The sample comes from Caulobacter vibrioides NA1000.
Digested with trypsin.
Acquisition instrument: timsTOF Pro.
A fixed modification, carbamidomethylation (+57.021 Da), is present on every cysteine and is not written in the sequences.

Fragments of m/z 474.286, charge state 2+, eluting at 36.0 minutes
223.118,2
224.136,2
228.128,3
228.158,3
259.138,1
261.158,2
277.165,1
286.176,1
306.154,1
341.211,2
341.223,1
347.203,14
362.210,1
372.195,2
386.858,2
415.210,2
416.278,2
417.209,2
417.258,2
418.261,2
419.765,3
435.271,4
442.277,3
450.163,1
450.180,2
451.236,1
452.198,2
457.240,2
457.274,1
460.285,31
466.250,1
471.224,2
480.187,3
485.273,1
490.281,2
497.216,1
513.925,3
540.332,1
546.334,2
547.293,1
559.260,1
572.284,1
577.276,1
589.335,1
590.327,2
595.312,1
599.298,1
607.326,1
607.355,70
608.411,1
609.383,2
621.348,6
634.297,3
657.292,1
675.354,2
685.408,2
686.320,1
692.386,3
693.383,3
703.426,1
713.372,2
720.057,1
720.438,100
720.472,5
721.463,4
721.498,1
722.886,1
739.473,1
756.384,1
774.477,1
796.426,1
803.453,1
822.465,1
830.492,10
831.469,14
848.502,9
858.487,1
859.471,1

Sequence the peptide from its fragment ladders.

The 2+ precursor at m/z 474.286 corresponds to a neutral mass of 946.557 Da.

y fragments, read from the C-terminus, starting with one water and one proton (19.018):
y? 347.203: +328.185 = an open gap
y? 460.285: +113.082 = L/I
y? 607.355: +147.070 = F
y? 720.438: +113.083 = L/I
y? 848.502: +128.064 = Q
Subtract the last y ion from the whole peptide (MH+): 99.06 = V

These steps get as far as VQLFL[gap 328.185], leaving the gaps open. L is written for L/I.

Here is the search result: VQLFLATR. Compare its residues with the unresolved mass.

ATR accounts for the 328.185 gap (calc. 328.186).
The peptide's calculated mass is 946.560 Da.

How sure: secure
Ions assigned: y2-NH3 at 259.138; int LF at 261.158; int LAT at 286.176; b3 at 341.223; y3 at 347.203; y4-H2O at 442.277; y4 at 460.285; y5-H2O at 589.335; y5-NH3 at 590.327; y5 at 607.355; y6 at 720.438; y7-H2O at 830.492; y7-NH3 at 831.469; y7 at 848.502